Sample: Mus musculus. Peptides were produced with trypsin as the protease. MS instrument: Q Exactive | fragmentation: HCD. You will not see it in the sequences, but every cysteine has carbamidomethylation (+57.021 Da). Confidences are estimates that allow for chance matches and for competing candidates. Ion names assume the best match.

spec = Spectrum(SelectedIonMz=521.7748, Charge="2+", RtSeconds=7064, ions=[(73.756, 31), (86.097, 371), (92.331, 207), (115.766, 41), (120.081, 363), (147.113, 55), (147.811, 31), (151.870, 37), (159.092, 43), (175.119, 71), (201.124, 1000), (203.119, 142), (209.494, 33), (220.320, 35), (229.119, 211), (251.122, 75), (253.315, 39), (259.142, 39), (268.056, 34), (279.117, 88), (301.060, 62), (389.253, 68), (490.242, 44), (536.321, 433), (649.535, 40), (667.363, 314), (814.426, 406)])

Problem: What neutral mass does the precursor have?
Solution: 1041.535 Da, from (m/z − 1.00728) × 2.

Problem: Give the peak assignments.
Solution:
mz,ion
175.119,y1 +R
389.253,y3 +IT
536.321,y4 +F
667.363,y5 +M
814.426,y6 +F
229.119,b2 +DI
259.142,y2-17
201.124,a2
251.122,int. FM-28
279.117,int. FM
86.097,imm(L/I)
120.081,imm(F)

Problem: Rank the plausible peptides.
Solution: DIFMFITR, 99%

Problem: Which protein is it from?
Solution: Sister chromatid cohesion protein PDS5 homolog B (Pds5b, Q4VA53), residues 105 to 112.

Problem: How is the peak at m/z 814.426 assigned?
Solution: The signal at m/z 814.426 corresponds to y6, namely the last 6 residues (FMFITR), charge 1+.

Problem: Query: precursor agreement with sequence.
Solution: Theoretical m/z = 521.7731, thus error = +3.2 ppm.

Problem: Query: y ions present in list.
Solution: y1, y3, y4, y5 and y6.